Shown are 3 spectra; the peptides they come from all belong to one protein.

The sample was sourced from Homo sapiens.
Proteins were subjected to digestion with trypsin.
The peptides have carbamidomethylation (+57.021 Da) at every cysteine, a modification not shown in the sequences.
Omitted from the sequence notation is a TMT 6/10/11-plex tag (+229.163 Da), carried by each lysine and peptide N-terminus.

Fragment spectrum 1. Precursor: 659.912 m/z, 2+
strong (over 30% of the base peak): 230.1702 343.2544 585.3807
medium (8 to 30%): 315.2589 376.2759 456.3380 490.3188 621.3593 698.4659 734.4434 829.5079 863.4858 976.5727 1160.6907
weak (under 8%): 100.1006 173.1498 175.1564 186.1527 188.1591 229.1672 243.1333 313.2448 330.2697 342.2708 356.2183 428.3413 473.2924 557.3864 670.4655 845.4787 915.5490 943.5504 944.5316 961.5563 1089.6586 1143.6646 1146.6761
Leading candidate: LLELMNK, 0.99
Labelled peaks: 376.2759 -> y1, 490.3188 -> y2, 621.3593 -> y3, 734.4434 -> y4, 863.4858 -> y5, 976.5727 -> y6, 343.2544 -> b1, 456.3380 -> b2, 585.3807 -> b3, 698.4659 -> b4, 829.5079 -> b5, 943.5504 -> b6, 473.2924 -> y2-NH3, 845.4787 -> y5-H2O, 315.2589 -> a1, 428.3413 -> a2, 557.3864 -> a3, 670.4655 -> a4, 915.5490 -> a6, 243.1333 -> LE internal, 356.2183 -> LEL internal, 230.1702 -> intact tag

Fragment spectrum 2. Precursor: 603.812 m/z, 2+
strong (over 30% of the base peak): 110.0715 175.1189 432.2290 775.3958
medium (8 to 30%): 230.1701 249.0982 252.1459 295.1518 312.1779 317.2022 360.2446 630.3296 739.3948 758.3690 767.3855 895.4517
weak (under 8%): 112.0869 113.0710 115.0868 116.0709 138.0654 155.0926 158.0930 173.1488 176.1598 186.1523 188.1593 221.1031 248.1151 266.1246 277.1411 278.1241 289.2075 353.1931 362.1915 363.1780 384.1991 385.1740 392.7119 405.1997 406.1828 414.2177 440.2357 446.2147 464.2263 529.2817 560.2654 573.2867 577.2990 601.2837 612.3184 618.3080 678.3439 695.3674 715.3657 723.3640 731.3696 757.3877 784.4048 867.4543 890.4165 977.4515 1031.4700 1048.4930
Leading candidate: SDPTHQHR, 0.99
Labelled peaks: 175.1189 -> y1, 312.1779 -> y2, 440.2357 -> y3, 577.2990 -> y4, 678.3439 -> y5, 775.3958 -> y6, 890.4165 -> y7, 317.2022 -> b1, 432.2290 -> b2, 529.2817 -> b3, 630.3296 -> b4, 767.3855 -> b5, 384.1991 -> b5²⁺, 895.4517 -> b6, 158.0930 -> y1-NH3, 295.1518 -> y2-NH3, 560.2654 -> y4-NH3, 757.3877 -> y6-H2O, 758.3690 -> y6-NH3, 414.2177 -> b2-H2O, 612.3184 -> b4-H2O, 289.2075 -> a1, 739.3948 -> a5, 867.4543 -> a6, 266.1246 -> HQ internal, 464.2263 -> PTHQ internal, 601.2837 -> PTHQH internal, 110.0715 -> imm. H, 112.0869 -> imm. R-NH3, 230.1701 -> intact tag

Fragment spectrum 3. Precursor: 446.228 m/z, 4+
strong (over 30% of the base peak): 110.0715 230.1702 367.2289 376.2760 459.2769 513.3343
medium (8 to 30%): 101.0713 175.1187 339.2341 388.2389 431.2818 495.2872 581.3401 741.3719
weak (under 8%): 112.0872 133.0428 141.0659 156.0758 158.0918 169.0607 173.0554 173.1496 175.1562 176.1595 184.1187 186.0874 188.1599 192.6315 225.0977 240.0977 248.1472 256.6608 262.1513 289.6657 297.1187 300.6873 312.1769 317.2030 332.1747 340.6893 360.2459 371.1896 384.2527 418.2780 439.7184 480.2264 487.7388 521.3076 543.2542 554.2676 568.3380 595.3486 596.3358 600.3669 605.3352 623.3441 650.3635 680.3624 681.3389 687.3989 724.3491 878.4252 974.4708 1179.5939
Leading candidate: HQQGQGDDSSHK, 0.99
Labelled peaks: 376.2760 -> y1, 513.3343 -> y2, 600.3669 -> y3, 300.6873 -> y3²⁺, 687.3989 -> y4, 974.4708 -> y7, 487.7388 -> y7²⁺, 367.2289 -> b1, 184.1187 -> b1²⁺, 495.2872 -> b2, 248.1472 -> b2²⁺, 623.3441 -> b3, 312.1769 -> b3²⁺, 680.3624 -> b4, 340.6893 -> b4²⁺, 543.2542 -> y8-NH3²⁺, 605.3352 -> b3-H2O, 332.1747 -> b4-NH3²⁺, 339.2341 -> a1, 595.3486 -> a3, 158.0918 -> QG-CO internal, 173.0554 -> GD internal, 186.0874 -> QG internal, 225.0977 -> SH internal, 101.0713 -> imm. Q, 110.0715 -> imm. H, 230.1702 -> intact tag

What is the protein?
Dual specificity tyrosine-phosphorylation-regulated kinase 1A (DYRK1A, Q13627).

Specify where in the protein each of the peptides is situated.
HQQGQGDDSSHK (119-130), LLELMNK (206-212), SDPTHQHR (529-536).

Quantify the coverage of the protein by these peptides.
27 of 763 residues, which is 4%.